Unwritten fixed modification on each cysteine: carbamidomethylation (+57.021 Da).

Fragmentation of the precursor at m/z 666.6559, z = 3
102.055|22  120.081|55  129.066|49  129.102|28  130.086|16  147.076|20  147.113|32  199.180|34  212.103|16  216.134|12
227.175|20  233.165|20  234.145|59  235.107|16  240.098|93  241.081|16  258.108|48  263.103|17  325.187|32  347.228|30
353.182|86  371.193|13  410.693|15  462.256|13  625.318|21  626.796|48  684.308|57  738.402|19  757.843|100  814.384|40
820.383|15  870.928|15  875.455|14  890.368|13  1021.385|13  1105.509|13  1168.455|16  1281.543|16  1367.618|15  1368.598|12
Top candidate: EQLLFDFDDHLYDISK, probability 99%
Elemental formula: C92H132N20O30 | Precursor mass error: +2.0 ppm | Explained intensity: 80% | Bonds covered: 13 of 15 | Protein match: MPN domain-containing protein (Mp_1g22620, A0AAF6AT66) | Taxon: Marchantia polymorpha | Observed mass: 1996.946 Da | Residues whose order the peaks leave open: E1-Q2
Assignments:
  102.055 a1
  120.081 F immonium
  129.102 y1-18
  130.086 y1-17
  147.113 y1
  199.180 LL-28 internal
  216.134 y2-18
  227.175 LL internal
  234.145 y2
  235.107 FD-28 internal
  240.098 b2-18
  241.081 b2-17
  258.108 b2
  263.103 FD internal
  347.228 y3
  353.182 b3-18
  371.193 b3
  462.256 y4
  625.318 y5
  626.796 y10^2
  684.308 y11^2
  738.402 y6
  757.843 y12^2
  814.384 y13^2
  870.928 y14^2
  875.455 y7
  1105.509 y9
  1367.618 y11

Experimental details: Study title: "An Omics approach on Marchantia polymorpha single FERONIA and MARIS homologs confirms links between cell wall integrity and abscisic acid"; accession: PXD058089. The origin of the sample is Marchantia polymorpha. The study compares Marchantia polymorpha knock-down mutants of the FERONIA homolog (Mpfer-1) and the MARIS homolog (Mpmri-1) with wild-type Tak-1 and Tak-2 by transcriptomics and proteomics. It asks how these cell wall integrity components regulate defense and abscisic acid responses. The sample: run type: fraction series; material: thallus with rhizoids; pooled conditions: Tak-1, Tak-2, Mpfer-1, Mpmri-1; extract: strong cation exchange fractionation; fraction: SCX fraction 7. The sample was digested using trypsin. The measurements used Q Exactive Plus as the mass spectrometer and HCD for fragmentation.